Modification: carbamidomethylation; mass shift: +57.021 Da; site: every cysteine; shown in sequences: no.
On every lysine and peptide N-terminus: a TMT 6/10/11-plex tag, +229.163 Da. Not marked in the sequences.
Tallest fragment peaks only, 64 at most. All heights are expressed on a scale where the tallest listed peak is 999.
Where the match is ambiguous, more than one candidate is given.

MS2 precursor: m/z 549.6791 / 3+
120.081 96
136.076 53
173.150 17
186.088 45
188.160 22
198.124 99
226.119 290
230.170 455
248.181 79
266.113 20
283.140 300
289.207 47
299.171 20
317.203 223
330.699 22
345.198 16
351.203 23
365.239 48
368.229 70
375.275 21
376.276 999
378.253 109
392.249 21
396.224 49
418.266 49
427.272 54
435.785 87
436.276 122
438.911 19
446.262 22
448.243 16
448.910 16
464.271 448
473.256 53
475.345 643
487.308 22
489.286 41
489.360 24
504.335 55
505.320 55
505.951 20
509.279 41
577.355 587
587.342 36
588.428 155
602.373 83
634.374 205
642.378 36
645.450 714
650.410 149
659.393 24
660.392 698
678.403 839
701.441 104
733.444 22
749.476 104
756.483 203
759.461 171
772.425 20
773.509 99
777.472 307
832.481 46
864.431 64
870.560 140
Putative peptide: SFLTVPQGLVK (99%)
Formula: C72[13C]8H133N15[15N]2O19
Mass error: -1.1 ppm
Share of listed intensity explained: 84%
Measured neutral mass: 1646.015 Da
Residues the ladder does not order: none
Annotated peaks: [(376.276, "y1"), (475.345, "y2"), (588.428, "y3"), (645.450, "y4"), (773.509, "y5"), (870.560, "y6"), (435.785, "y6++"), (317.203, "b1"), (464.271, "b2"), (577.355, "b3"), (678.403, "b4"), (777.472, "b5"), (756.483, "y5-NH3"), (427.272, "y6-NH3++"), (446.262, "b2-H2O"), (660.392, "b4-H2O"), (759.461, "b5-H2O"), (289.207, "a1"), (436.276, "a2"), (650.410, "a4"), (749.476, "a5"), (186.088, "QG internal"), (198.124, "PQ-CO internal"), (226.119, "PQ internal"), (283.140, "PQG internal"), (299.171, "QGL internal"), (396.224, "PQGL internal"), (120.081, "F immonium"), (230.170, "tag ion")]

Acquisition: Organism(s): Homo sapiens. The sample: material: lung tissue; clinical group: never-smoker lung adenocarcinoma without EGFR or ALK alteration; extract: tryptic peptides, high-pH reversed-phase fraction, global proteome; fraction: 4. Digestion enzyme: trypsin. MS/MS on Q Exactive, fragmentation by HCD.